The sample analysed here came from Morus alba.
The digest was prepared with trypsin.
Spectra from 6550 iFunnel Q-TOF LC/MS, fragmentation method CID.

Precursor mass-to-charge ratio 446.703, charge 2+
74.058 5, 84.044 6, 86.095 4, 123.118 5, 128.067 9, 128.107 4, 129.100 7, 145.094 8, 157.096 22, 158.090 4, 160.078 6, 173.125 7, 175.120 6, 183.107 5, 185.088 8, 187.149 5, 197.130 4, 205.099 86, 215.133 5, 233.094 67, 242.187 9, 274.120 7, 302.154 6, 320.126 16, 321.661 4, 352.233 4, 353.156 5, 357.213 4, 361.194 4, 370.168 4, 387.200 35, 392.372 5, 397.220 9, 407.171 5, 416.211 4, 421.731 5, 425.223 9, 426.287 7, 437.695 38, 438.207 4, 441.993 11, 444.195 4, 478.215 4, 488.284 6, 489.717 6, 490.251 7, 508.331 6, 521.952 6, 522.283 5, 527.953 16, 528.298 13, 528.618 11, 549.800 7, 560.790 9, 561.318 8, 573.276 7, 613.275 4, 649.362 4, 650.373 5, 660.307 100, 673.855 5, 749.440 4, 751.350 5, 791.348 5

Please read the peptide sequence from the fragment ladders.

The neutral mass is 891.391 Da for the 2+ precursor at m/z 446.703.

The y series is read from the C-terminus and starts from water plus a proton (19.018):
y1 175.120: +156.102 = R
y3 387.200: +212.080 = a gap that may be D + P (this step gives no order)
y4 573.276: +186.076 = W
y5 660.307: +87.031 = S
y6 791.348: +131.041 = M
Mass difference, last y ion to MH+: 101.05 = T

Series: b; read from: N-terminus; start: a proton (1.007):
b2 233.094: +232.087 = a gap that may be M + T (this step gives no order)
b3 320.126: +87.032 = S

These singly charged ions give only part of the sequence: TMSW[gap 212.080]R.

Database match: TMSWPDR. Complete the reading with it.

212.080 = PD (calculated 212.080)
Peptide mass: 891.391 Da (calculated).

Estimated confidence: 0.95
Fragment ions:
175.120: y1
387.200: y3
573.276: y4
660.307: y5
791.348: y6
233.094: b2
320.126: b3
158.090: y1-NH3
370.168: y3-NH3
205.099: a2
437.695: p-H2O++
274.120: internal SW